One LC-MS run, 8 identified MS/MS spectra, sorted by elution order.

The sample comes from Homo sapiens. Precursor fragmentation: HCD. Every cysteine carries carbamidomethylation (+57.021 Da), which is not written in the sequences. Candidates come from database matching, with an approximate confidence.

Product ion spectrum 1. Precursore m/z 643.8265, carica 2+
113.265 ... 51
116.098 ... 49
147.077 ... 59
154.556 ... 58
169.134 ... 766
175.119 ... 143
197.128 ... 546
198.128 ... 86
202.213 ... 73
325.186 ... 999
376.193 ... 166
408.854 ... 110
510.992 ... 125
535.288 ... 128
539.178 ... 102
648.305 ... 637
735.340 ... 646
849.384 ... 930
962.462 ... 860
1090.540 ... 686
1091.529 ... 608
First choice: PVQLNSGSQSNR - 0.99
Elemental formula: C51H87N19O20
Intensity explained: 74%
Labelled peaks:
- a2, 169.13
- y1, 175.12
- b2, 197.13
- b3, 325.19
- y3, 376.19
- b5-NH3, 535.29
- y6, 648.31
- y7, 735.34
- y8, 849.38
- y9, 962.46

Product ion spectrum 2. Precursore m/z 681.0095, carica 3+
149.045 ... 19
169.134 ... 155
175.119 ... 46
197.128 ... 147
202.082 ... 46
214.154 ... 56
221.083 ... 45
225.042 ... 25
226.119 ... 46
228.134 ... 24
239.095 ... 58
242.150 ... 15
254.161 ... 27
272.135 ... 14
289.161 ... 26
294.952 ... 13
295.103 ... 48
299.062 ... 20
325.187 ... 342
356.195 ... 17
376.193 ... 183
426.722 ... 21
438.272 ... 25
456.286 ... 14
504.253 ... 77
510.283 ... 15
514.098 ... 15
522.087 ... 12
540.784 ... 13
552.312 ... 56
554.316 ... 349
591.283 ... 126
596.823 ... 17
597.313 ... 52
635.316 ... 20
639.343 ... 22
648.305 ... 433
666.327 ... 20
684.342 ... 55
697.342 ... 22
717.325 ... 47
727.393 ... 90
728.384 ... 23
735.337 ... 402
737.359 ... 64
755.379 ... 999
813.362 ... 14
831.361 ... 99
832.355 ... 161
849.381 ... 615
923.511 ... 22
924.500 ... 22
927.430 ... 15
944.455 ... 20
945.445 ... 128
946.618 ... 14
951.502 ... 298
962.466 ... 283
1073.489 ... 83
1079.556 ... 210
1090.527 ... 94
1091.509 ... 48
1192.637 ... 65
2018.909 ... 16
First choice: RPQQSSAPVQLNSGSQSNR - 0.99
Elemental formula: C81H137N31O31
Intensity explained: 86%
Labelled peaks:
- int. PV-CO, 169.13
- y1, 175.12
- int. PV, 197.13
- int. NS, 202.08
- int. QL-CO, 214.15
- int. PQ, 226.12
- int. VQ, 228.13
- int. QL, 242.15
- b2, 254.16
- y2-NH3, 272.14
- y2, 289.16
- int. PVQ, 325.19
- int. QLN, 356.20
- y3, 376.19
- b8^2, 426.72
- int. PVQL, 438.27
- y4, 504.25
- b4, 510.28
- int. PVQLN, 552.31
- y5, 591.28
- b11^2, 596.82
- b5, 597.31
- y12-NH3^2, 635.32
- int. PVQLNS, 639.34
- y6, 648.31
- b6-H2O, 666.33
- b6, 684.34
- y7-H2O, 717.33
- y7, 735.34
- b7-H2O, 737.36
- b7, 755.38
- y8-H2O, 831.36
- y8-NH3, 832.36
- y8, 849.38
- a9, 923.51
- y9-H2O, 944.46
- y9-NH3, 945.45
- b9, 951.50
- y9, 962.47
- y10-NH3, 1073.49
- b10, 1079.56
- y10, 1090.53
- b11, 1192.64

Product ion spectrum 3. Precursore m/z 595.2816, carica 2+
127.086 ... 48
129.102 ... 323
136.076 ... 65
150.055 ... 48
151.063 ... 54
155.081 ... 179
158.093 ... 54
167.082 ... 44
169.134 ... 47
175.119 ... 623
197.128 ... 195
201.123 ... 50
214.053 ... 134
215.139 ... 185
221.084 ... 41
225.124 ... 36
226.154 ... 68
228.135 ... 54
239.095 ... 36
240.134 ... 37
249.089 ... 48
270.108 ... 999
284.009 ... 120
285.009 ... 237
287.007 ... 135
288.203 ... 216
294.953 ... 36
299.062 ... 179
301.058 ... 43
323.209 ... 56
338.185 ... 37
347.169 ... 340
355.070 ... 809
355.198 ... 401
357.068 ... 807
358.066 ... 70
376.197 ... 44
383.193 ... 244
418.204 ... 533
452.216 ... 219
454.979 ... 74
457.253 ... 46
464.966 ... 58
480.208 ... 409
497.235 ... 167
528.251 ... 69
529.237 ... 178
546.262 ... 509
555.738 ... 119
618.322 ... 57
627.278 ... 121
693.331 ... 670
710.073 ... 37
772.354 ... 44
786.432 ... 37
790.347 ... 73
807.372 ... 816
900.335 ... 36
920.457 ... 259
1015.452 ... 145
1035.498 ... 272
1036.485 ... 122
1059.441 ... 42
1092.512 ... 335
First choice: PGDLNFQAGDR - 0.99
Elemental formula: C50H76N16O18
Intensity explained: 59%
Labelled peaks:
- a2, 127.09
- b2, 155.08
- y1-NH3, 158.09
- y1, 175.12
- int. LN, 228.14
- b3, 270.11
- y3, 347.17
- a4, 355.20
- b4, 383.19
- y4, 418.20
- y8-NH3^2, 452.22
- b5-NH3, 480.21
- b5, 497.24
- y5-H2O, 528.25
- y5-NH3, 529.24
- y5, 546.26
- b6-NH3, 627.28
- y6, 693.33
- y7-NH3, 790.35
- y7, 807.37
- y8, 920.46
- b10, 1015.45
- y10, 1092.51

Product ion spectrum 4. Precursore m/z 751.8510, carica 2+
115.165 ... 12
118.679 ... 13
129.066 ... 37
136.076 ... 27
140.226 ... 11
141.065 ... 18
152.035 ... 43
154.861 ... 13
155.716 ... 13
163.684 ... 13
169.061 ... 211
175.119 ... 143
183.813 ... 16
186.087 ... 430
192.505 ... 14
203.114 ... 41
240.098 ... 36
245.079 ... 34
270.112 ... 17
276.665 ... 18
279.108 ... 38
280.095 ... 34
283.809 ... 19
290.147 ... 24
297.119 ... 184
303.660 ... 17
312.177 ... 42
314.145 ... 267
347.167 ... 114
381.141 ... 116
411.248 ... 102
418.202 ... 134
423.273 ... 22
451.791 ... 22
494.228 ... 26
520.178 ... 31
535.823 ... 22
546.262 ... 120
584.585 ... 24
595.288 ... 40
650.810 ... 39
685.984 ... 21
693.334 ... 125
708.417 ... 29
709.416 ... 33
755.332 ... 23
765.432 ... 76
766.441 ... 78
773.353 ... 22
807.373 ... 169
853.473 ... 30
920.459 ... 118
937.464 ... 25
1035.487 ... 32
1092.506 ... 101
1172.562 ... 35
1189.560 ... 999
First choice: GQQPGDLNFQAGDR - 0.99
Elemental formula: C62H95N21O23
Intensity explained: 72%
Labelled peaks:
- int. AG, 129.07
- b2-NH3, 169.06
- y1, 175.12
- b2, 186.09
- y2, 290.15
- b3-NH3, 297.12
- b3, 314.15
- y3, 347.17
- y4, 418.20
- y5, 546.26
- y11^2, 595.29
- y6, 693.33
- y7, 807.37
- y8, 920.46
- y9, 1035.49
- y10, 1092.51
- y11, 1189.56

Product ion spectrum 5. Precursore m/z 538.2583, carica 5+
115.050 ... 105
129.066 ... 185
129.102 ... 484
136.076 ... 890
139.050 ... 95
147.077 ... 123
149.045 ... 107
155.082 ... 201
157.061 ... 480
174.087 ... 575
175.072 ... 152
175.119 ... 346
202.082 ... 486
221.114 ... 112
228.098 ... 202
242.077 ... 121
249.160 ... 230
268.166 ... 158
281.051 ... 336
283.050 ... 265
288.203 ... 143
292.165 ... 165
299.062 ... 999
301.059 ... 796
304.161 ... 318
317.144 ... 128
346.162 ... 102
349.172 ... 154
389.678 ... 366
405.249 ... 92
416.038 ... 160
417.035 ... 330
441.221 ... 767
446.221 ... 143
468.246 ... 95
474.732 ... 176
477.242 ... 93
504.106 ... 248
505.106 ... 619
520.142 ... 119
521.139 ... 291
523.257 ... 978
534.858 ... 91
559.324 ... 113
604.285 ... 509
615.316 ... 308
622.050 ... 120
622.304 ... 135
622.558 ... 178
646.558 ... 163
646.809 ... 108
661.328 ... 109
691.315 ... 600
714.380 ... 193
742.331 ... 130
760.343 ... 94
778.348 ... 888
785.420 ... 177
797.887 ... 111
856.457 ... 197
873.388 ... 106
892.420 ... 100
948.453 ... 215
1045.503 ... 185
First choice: NSGSQSNRNEYKLYPGLSSYHER isolated at M+1 - 0.90
Elemental formula: C114H172N36O40
Intensity explained: 54%
Labelled peaks:
- immonium Y, 136.08
- int. SS-CO, 147.08
- int. PG, 155.08
- int. SS-H2O, 157.06
- a2, 174.09
- int. SS, 175.07
- y1, 175.12
- b2, 202.08
- y3^2, 221.11
- b3-NH3, 242.08
- int. PGL, 268.17
- int. YK, 292.17
- y2, 304.16
- y5^2, 346.16
- y9^3, 349.17
- y6^2, 389.68
- int. YKL, 405.25
- y3, 441.22
- y7^2, 446.22
- y8^2, 474.73
- y9^2, 523.26
- y4, 604.29
- y11^2, 661.33
- y5, 691.32
- y6-H2O, 760.34
- y6, 778.35
- y8, 948.45
- y9, 1045.50

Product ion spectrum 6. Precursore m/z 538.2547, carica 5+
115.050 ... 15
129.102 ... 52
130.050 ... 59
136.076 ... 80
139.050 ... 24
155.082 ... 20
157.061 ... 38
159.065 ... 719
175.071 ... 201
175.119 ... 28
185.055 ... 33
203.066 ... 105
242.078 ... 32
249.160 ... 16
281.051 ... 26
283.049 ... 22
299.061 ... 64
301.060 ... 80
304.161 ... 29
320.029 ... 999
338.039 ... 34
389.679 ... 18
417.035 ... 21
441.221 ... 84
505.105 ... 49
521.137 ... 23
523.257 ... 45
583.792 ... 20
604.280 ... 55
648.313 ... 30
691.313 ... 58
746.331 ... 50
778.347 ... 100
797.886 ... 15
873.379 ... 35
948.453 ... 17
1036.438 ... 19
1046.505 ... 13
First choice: N[Deamidated]SGSQSNRNEYKLYPGLSSYHER - 0.85
Elemental formula: C114H171N35O41
Intensity explained: 27%
Labelled peaks:
- immonium Y, 136.08
- a2, 175.07
- y1, 175.12
- b2-H2O, 185.06
- b2, 203.07
- b3-H2O, 242.08
- y2, 304.16
- y6^2, 389.68
- y3, 441.22
- y9^2, 523.26
- y4, 604.28
- y5, 691.31
- y6, 778.35
- y8, 948.45

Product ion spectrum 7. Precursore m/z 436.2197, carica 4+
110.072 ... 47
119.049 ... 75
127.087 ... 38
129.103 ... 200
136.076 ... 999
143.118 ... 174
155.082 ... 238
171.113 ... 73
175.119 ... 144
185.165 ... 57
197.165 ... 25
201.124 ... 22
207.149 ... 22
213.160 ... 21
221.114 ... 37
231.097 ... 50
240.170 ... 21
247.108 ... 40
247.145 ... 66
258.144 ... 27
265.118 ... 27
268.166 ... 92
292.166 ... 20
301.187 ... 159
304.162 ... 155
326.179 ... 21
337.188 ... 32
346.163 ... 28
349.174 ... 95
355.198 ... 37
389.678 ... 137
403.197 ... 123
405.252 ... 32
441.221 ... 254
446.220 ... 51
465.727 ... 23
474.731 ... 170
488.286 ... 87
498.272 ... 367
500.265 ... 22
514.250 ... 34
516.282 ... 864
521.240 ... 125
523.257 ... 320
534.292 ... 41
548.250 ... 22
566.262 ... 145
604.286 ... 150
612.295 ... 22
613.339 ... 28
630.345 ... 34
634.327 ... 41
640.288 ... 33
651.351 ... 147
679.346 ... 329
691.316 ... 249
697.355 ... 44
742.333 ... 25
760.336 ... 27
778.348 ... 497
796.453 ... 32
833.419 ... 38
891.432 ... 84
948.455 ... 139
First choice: EYKLYPGLSSYHER - 0.99
Elemental formula: C80H116N20O24
Intensity explained: 75%
Labelled peaks:
- immonium H, 110.07
- int. PG-CO, 127.09
- immonium Y, 136.08
- int. GL-CO, 143.12
- int. PG, 155.08
- int. GL, 171.11
- y1, 175.12
- int. LS, 201.12
- y3^2, 221.11
- int. GLS, 258.14
- a2, 265.12
- int. PGL, 268.17
- int. YK, 292.17
- y2, 304.16
- y5^2, 346.16
- y9^3, 349.17
- int. PGLS, 355.20
- y6^2, 389.68
- b3-H2O, 403.20
- int. YKL, 405.25
- y3, 441.22
- y7^2, 446.22
- y8-H2O^2, 465.73
- y8^2, 474.73
- y9-H2O^2, 514.25
- b4-H2O, 516.28
- y9^2, 523.26
- b4, 534.29
- y4, 604.29
- b5-H2O, 679.35
- y5, 691.32
- b5, 697.36
- y6-H2O, 760.34
- y6, 778.35
- b7-H2O, 833.42
- y7, 891.43
- y8, 948.46

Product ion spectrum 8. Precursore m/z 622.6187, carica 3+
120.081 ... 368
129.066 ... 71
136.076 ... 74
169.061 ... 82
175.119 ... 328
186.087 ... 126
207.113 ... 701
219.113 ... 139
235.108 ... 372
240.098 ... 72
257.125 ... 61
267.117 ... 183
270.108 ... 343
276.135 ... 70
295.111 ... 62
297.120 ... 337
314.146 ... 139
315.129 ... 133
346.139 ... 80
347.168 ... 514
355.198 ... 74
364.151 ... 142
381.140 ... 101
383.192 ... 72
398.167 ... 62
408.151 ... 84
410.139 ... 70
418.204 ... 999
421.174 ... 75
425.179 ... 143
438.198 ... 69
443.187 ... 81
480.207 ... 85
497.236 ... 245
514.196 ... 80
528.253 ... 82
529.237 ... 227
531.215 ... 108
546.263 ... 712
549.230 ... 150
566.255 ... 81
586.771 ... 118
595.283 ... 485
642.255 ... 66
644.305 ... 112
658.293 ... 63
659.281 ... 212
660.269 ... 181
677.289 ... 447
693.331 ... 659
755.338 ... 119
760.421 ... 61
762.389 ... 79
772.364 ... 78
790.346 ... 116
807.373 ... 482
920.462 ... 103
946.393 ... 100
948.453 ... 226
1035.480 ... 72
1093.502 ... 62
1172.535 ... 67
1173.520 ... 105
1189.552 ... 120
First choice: SFEGQQPGDLNFQAGDR - 0.99
Elemental formula: C79H116N24O29
Intensity explained: 81%
Labelled peaks:
- immonium F, 120.08
- int. AG, 129.07
- y1, 175.12
- int. GQ, 186.09
- a2, 207.11
- b2, 235.11
- int. QQ, 257.13
- int. PGD, 270.11
- int. FQ, 276.14
- int. EGQ-H2O, 297.12
- int. GQQ, 314.15
- int. EGQ, 315.13
- b3-H2O, 346.14
- y3, 347.17
- b3, 364.15
- int. PGDL, 383.19
- int. QPGD, 398.17
- y4, 418.20
- b4, 421.17
- int. EGQQ, 443.19
- int. PGDLN, 497.24
- y5-H2O, 528.25
- y5-NH3, 529.24
- b5-H2O, 531.22
- y5, 546.26
- b5, 549.23
- y11-NH3^2, 586.77
- y11^2, 595.28
- int. PGDLNF, 644.31
- b6-H2O, 659.28
- b6, 677.29
- y6, 693.33
- y7-NH3, 790.35
- y7, 807.37
- y8, 920.46
- b9, 946.39
- y9, 1035.48
- y11-NH3, 1172.54
- b11, 1173.52
- y11, 1189.55